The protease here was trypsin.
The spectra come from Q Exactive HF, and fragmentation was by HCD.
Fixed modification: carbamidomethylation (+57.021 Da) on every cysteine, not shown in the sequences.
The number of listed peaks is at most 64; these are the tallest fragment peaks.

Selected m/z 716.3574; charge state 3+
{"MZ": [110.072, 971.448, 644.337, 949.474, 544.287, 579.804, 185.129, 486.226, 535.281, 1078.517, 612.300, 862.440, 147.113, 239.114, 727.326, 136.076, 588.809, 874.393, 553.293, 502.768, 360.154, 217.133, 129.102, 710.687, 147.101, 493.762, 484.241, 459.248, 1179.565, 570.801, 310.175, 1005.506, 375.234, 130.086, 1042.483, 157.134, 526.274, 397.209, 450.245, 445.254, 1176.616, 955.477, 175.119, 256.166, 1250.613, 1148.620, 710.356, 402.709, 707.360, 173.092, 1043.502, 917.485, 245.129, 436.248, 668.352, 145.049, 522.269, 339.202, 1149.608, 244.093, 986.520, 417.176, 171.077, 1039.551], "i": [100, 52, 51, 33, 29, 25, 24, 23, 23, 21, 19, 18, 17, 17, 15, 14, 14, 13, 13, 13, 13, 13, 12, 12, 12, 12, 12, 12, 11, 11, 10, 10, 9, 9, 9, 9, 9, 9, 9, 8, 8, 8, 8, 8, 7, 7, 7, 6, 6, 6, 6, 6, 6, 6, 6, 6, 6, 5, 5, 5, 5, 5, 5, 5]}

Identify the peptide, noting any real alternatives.
HTGRPTGPLSTAPFDGASSYK, probability 99%

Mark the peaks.
imm H at 110.072; y1-H2O at 129.102; y1-NH3 at 130.086; imm Y at 136.076; y1 at 147.113; internal-TA at 173.092; internal-PF-CO at 217.133; b2 at 239.114; internal-DGA at 244.093; internal-PF at 245.129; y2 at 310.175; internal-PFD at 360.154; y3 at 397.209; b8++ at 402.709; internal-PFDG at 417.176; b9-H2O++ at 450.245; b9++ at 459.248; y4 at 484.241; y9++ at 486.226; b10-H2O++ at 493.762; b10++ at 502.768; b11-H2O++ at 544.287; b11++ at 553.293; b12-H2O++ at 579.804; b12++ at 588.809; y6 at 612.300; b7 at 707.360; prec-H2O+++ at 710.356; prec-NH3+++ at 710.687; y7 at 727.326; y8 at 874.393; b9 at 917.485; y9 at 971.448; b10-H2O at 986.520; y20++ at 1005.506; y10 at 1042.483; a12 at 1148.620; b12 at 1176.616

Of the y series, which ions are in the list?
y1, y2, y3, y4, y6, y7, y8, y9, y10 and y20.

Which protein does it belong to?
Uncharacterized protein (CHLRE_14g613550v5, A0A2K3CXE3), residues 119 to 139.